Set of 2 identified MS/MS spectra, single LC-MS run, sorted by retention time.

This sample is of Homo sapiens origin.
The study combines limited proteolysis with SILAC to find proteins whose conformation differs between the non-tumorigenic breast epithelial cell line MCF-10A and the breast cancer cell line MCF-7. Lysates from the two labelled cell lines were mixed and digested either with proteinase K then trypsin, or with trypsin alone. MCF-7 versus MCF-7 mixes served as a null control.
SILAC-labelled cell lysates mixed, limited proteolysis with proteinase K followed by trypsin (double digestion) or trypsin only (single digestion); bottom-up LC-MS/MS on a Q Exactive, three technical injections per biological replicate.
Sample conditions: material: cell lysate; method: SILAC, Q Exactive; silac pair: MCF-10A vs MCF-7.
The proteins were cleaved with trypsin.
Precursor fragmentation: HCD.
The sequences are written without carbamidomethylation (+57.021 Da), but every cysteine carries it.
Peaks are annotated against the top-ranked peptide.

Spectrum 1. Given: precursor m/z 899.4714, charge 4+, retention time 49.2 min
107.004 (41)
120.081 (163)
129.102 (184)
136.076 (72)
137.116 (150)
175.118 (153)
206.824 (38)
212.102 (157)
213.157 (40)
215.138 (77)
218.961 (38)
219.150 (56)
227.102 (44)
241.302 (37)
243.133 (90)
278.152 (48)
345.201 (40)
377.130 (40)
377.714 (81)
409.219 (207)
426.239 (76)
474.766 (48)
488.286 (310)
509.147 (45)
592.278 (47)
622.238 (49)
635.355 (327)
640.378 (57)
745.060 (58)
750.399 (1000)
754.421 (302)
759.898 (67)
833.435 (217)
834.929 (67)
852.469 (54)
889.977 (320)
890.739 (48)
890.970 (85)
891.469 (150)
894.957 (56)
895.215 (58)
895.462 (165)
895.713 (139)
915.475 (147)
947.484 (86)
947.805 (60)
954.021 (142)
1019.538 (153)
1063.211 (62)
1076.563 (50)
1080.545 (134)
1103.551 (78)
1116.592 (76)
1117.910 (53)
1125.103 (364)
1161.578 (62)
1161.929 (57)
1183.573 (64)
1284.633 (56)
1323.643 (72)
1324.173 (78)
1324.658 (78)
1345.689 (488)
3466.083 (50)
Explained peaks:
y1 +R 175.118
y3 +YA 409.219
y13²⁺ 759.898
y14²⁺ +F 833.435
y15²⁺ +L 889.977
y16²⁺ +K 954.021
y17²⁺ +M 1019.538
y18²⁺ +N 1076.563
y19²⁺ +P 1125.103
y19³⁺ 750.399
y25³⁺ 947.484
y29³⁺ 1117.910
b2 +IE 243.133
b5 +LQR 640.378
b6 +N 754.421
b6²⁺ 377.714
b7²⁺ +P 426.239
b8²⁺ +P 474.766
b12 1345.689
y19-NH3²⁺ 1116.592
b19-NH3²⁺ 1080.545
a2 215.138
precursor-NH3⁴⁺ 894.957
int NP 212.102
imm. F 120.081
imm. Y 136.076
precursor-NH3⁴⁺ isotope 895.215
precursor-NH3⁴⁺ 2nd isotope 895.462
precursor-NH3⁴⁺ 3rd isotope 895.713
Leading candidate: IELQRNPPPNADPNMKLFTIRGTPQQIDYAR selected as M+1 (90%)
Calculated mass: 3592.8573 Da; Taxon: Homo sapiens

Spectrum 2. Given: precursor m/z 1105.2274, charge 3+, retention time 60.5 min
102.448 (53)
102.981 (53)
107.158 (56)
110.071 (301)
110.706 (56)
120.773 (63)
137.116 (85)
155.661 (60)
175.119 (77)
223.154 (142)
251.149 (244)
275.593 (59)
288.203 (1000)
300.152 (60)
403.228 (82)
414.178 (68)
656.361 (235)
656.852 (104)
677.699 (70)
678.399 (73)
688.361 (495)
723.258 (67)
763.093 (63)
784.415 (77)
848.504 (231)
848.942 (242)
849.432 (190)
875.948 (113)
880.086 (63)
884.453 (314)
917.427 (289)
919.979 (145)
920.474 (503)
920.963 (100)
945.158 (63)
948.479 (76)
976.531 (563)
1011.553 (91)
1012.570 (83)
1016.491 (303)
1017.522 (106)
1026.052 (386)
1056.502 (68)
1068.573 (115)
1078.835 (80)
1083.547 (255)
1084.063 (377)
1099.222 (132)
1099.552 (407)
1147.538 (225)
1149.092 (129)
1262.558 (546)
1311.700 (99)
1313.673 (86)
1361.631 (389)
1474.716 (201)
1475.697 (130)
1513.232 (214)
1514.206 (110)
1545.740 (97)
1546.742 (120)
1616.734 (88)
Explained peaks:
y1 +R 175.119
y2 +L 288.203
y3 +D 403.228
y6 +GVE 688.361
y8 +ND 917.427
y9 +V 1016.491
y10 +M 1147.538
y11 +D 1262.558
y12 +V 1361.631
y13 +L 1474.716
y14 +A 1545.740
b2 +HL 251.149
b6 678.399
b8 +GL 848.504
b9 +Y 1011.553
b12 +GKD 1311.700
b12²⁺ 656.361
b14²⁺ +QQ 784.415
b15²⁺ +E 848.942
b16²⁺ +A 884.453
b17²⁺ +A 919.979
b18²⁺ +L 976.531
b19²⁺ +V 1026.052
b20²⁺ +D 1083.547
b21²⁺ +M 1149.092
b28²⁺ 1513.232
b16-NH3²⁺ 875.948
b19-NH3²⁺ 1017.522
a2 223.154
precursor-NH3³⁺ 1099.222
imm. H 110.071
b17²⁺ isotope 920.474
precursor-NH3³⁺ isotope 1099.552
y14 isotope 1546.742
Leading candidate: HLGRTLGLYGKDQQEAALVDMVNDGVEDLR selected as M+1 (90%)
Calculated mass: 3311.6568 Da; Taxon: Homo sapiens